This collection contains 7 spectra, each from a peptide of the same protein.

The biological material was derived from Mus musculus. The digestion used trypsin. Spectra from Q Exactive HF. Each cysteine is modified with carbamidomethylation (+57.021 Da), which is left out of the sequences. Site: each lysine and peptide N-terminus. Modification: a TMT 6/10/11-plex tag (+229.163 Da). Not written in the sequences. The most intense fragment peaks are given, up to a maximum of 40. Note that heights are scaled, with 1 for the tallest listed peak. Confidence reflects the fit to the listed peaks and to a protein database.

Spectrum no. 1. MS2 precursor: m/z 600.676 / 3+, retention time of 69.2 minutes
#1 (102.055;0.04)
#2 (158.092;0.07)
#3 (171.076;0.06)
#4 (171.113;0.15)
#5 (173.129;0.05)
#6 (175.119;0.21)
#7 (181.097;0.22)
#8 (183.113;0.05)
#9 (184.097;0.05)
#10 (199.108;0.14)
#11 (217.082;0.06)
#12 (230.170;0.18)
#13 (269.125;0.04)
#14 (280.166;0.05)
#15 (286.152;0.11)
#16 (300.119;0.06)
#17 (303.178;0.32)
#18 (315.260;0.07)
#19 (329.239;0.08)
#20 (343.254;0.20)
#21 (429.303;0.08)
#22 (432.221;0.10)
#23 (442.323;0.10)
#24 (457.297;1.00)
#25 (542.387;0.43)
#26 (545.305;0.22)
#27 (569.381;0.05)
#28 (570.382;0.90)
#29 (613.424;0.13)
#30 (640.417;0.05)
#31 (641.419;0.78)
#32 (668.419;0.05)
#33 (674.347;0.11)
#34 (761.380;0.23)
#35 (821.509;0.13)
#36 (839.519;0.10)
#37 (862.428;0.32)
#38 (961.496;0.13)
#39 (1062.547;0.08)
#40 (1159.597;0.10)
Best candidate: LNLAPTVTSELEQR (very strong, 99%)
Identified fragments:
ion	m/z
y1 +R	175.119
y2 +Q	303.178
y3 +E	432.221
y4 +L	545.305
y5 +E	674.347
y6 +S	761.380
y7 +T	862.428
y8 +V	961.496
y9 +T	1062.547
y10 +P	1159.597
b1 +L	343.254
b2 +N	457.297
b3 +L	570.382
b4 +A	641.419
b6 +PT	839.519
y1-NH3	158.092
y2-NH3	286.152
b6-H2O	821.509
a1	315.260
a2	429.303
a3	542.387
a4	613.424
int PT-CO	171.113
int PT-H2O	181.097
int PT	199.108
int SE	217.082
immonium E	102.055
intact tag	230.170

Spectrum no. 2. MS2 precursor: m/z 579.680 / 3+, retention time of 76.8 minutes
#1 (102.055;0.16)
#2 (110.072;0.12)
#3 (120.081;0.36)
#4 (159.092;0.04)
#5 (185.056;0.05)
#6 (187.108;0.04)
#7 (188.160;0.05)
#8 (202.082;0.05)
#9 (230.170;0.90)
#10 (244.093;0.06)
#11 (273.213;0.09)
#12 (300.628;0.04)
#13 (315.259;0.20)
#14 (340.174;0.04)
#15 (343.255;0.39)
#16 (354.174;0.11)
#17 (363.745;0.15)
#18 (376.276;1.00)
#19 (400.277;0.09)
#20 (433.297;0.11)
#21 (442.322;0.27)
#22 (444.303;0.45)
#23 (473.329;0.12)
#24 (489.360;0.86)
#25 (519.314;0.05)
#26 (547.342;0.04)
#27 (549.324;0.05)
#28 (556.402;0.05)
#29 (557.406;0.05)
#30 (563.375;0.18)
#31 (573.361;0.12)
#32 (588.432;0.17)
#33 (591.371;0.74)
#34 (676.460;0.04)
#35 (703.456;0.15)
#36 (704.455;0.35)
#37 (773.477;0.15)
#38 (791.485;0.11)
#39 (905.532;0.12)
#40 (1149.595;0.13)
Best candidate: LTFLSNEDVLK (very strong, 99%)
Identified fragments:
ion	m/z
y1 +K	376.276
y2 +L	489.360
y3 +V	588.432
y4 +D	703.456
b1 +L	343.255
b2 +T	444.303
b3 +F	591.371
b4 +L	704.455
b5 +S	791.485
b6 +N	905.532
b8 +ED	1149.595
b3-H2O	573.361
b5-H2O	773.477
a1	315.259
a3	563.375
a4	676.460
int SN	202.082
int NE	244.093
immonium E	102.055
immonium F	120.081
intact tag	230.170

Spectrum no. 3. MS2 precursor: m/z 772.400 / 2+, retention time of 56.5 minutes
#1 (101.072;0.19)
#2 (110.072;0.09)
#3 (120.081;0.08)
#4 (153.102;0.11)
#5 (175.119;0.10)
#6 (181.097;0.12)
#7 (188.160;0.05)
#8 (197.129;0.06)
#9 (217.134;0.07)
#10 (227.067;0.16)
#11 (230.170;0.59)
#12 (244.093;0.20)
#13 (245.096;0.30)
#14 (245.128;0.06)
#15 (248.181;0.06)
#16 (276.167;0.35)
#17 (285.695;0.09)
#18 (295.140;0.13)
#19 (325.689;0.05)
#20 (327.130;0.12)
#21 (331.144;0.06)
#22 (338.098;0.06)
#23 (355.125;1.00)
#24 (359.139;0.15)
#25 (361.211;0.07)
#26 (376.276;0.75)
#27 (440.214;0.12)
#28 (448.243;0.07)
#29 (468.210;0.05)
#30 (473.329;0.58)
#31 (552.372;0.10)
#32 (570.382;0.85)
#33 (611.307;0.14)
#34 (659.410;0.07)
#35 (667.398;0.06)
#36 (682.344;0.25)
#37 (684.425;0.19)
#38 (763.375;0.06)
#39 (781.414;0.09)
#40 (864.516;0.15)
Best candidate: MSYAVPFQDTR (strong, 90%)
Identified fragments:
ion	m/z
y1 +R	175.119
y2 +T	276.167
y6	763.375
b1 +M	361.211
b2 +S	448.243
b3 +Y	611.307
b4 +A	682.344
b5 +V	781.414
immonium Q	101.072
immonium F	120.081
intact tag	230.170

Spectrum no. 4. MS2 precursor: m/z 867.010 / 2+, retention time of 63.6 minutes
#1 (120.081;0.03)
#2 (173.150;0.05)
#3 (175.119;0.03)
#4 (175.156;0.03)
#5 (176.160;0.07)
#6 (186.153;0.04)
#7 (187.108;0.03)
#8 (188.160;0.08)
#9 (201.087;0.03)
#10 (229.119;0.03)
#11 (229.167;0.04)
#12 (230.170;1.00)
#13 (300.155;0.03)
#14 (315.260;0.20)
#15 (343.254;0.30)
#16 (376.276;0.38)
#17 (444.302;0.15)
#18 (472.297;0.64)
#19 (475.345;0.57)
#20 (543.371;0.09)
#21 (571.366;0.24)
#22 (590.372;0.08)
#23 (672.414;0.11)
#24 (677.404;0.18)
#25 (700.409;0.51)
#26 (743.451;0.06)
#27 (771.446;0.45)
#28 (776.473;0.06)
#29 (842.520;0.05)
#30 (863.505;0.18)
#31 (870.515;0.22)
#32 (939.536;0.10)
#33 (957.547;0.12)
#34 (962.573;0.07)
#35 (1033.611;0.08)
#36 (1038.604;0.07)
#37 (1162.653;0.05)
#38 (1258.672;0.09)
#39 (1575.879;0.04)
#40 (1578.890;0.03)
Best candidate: LEVEAVSVSDVK (very strong, 99%)
Identified fragments:
ion	m/z
y1 +K	376.276
y2 +V	475.345
y3 +D	590.372
y4 +S	677.404
y5 +V	776.473
y6 +S	863.505
y7 +V	962.573
y8 +A	1033.611
y9 +E	1162.653
b1 +L	343.254
b2 +E	472.297
b3 +V	571.366
b4 +E	700.409
b5 +A	771.446
b6 +V	870.515
b7 +S	957.547
b10 +VSD	1258.672
b7-H2O	939.536
b8-H2O	1038.604
a1	315.260
a2	444.302
a3	543.371
a4	672.414
a5	743.451
a6	842.520
int VS	187.108
int EA	201.087
int EV	229.119
int VEA	300.155
intact tag	230.170

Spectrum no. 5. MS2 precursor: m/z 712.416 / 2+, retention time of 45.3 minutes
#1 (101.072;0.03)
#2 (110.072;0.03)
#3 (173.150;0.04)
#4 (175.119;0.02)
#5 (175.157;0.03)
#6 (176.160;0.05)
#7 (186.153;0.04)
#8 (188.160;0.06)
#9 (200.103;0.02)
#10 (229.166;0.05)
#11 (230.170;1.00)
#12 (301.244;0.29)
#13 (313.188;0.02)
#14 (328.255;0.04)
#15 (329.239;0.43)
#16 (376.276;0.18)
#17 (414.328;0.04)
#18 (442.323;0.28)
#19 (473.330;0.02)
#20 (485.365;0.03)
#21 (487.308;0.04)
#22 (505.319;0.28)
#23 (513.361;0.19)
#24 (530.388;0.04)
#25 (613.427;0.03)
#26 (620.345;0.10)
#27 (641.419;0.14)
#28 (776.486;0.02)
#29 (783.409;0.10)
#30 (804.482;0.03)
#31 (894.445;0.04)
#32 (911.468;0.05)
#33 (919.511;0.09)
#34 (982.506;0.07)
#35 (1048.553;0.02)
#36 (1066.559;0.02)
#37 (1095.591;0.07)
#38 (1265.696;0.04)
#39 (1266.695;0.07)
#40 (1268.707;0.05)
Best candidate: VLAQYDEK (very strong, 99%)
Identified fragments:
ion	m/z
y1 +K	376.276
y2 +E	505.319
y3 +D	620.345
y4 +Y	783.409
y5 +Q	911.468
y6 +A	982.506
y7 +L	1095.591
b1 +V	329.239
b2 +L	442.323
b3 +A	513.361
b4 +Q	641.419
b5 +Y	804.482
b6 +D	919.511
b7 +E	1048.553
y2-H2O	487.308
y5-NH3	894.445
a1	301.244
a2	414.328
a3	485.365
a4	613.427
a5	776.486
int AQ	200.103
int LAQ	313.188
immonium Q	101.072
intact tag	230.170

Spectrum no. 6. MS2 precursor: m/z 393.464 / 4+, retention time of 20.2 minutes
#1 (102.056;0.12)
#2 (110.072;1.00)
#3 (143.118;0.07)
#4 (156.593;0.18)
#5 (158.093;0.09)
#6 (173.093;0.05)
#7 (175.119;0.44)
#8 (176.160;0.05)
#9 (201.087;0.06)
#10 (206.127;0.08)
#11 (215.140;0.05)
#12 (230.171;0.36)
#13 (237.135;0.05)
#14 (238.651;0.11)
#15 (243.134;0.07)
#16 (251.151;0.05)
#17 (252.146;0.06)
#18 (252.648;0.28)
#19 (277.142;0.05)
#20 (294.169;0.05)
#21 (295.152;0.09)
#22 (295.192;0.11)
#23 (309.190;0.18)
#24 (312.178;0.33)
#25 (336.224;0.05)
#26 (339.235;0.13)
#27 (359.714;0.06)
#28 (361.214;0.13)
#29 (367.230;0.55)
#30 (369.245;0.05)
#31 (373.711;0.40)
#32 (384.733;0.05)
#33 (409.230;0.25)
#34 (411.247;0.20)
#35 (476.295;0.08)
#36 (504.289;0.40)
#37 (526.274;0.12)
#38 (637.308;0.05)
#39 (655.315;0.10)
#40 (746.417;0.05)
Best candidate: HHLEAVEDVHR (very strong, 99%)
Identified fragments:
ion	m/z
y1 +R	175.119
y2 +H	312.178
y2++	156.593
y3 +V	411.247
y3++	206.127
y4 +D	526.274
y5 +E	655.315
b1 +H	367.230
b2 +H	504.289
b2++	252.648
b3++ +L	309.190
b4 +E	746.417
b4++	373.711
b5++ +A	409.230
y1-NH3	158.093
y2-H2O	294.169
y2-NH3	295.152
y5-H2O	637.308
a1	339.235
a2	476.295
int EA-CO	173.093
int EA	201.087
int LE-CO	215.140
int VH	237.135
int LE	243.134
int HL	251.151
immonium E	102.056
immonium H	110.072
intact tag	230.171

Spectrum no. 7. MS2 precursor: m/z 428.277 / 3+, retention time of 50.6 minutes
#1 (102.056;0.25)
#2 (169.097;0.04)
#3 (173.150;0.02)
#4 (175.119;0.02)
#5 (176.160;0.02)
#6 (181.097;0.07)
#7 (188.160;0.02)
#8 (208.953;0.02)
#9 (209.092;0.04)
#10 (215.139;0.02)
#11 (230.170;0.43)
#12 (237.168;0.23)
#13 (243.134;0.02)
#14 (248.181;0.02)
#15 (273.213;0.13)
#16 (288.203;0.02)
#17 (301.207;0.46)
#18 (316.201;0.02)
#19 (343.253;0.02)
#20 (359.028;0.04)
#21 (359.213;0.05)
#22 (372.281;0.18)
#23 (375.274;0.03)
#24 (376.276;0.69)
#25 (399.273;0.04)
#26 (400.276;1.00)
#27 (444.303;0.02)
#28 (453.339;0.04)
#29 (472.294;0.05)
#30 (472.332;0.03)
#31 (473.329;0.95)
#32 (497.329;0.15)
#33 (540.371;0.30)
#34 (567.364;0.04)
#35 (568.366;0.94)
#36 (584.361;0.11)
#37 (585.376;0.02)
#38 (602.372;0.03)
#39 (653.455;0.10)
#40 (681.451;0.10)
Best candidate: AVPAIEPK (very strong, 99%)
Identified fragments:
ion	m/z
y1 +K	376.276
y2 +P	473.329
y2++	237.168
y3 +E	602.372
b1 +A	301.207
b2 +V	400.276
b3 +P	497.329
b4 +A	568.366
b5 +I	681.451
y3-H2O	584.361
a1	273.213
a2	372.281
a4	540.371
a5	653.455
int PA	169.097
int IE-CO	215.139
int IE	243.134
immonium E	102.056
intact tag	230.170

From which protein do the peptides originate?
Cardiomyopathy-associated protein 5 (Cmya5, Q70KF4).